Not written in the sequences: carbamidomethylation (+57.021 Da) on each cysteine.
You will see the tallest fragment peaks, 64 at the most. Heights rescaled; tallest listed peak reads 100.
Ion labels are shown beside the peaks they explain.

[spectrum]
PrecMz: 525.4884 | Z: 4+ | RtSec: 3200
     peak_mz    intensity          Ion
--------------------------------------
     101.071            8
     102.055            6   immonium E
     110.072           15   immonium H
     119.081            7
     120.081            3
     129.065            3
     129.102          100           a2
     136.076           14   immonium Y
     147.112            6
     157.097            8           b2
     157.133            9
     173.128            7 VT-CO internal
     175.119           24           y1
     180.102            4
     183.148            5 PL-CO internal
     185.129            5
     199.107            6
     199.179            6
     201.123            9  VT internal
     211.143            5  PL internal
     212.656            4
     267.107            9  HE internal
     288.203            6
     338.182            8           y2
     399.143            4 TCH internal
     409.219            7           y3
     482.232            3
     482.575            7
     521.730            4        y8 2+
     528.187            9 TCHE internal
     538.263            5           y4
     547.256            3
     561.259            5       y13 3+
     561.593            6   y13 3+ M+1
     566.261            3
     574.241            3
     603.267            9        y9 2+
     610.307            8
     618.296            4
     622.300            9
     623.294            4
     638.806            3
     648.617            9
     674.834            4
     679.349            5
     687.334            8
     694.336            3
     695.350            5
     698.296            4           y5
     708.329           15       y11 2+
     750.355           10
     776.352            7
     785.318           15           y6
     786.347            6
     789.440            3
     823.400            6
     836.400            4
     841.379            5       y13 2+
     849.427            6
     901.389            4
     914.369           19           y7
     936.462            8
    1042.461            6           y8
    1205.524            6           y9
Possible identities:
#1 GVTCHEPLYKESCEAYR	0.99
Monoisotopic mass: 2097.9248 Da
Mass error: -0.2 ppm
Bonds covered: 12 of 16
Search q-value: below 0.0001
From protein: Contactin-associated protein 1 (Cntnap1, O54991)
Position in protein: 574-590
Protein's organism: Mus musculus
Order not shown by the fragments: G1-V2, T3-C4, H5-E6, P7-L8

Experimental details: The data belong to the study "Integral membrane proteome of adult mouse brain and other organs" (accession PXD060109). The biological source of the sample is Mus musculus. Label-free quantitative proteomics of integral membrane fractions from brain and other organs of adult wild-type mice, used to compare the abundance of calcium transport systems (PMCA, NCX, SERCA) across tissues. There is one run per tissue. Recorded for this sample: genotype: wild type; material: forebrain; extract: integral membrane fraction (carbonate-extracted); time: adult. The proteins underwent trypsin digestion.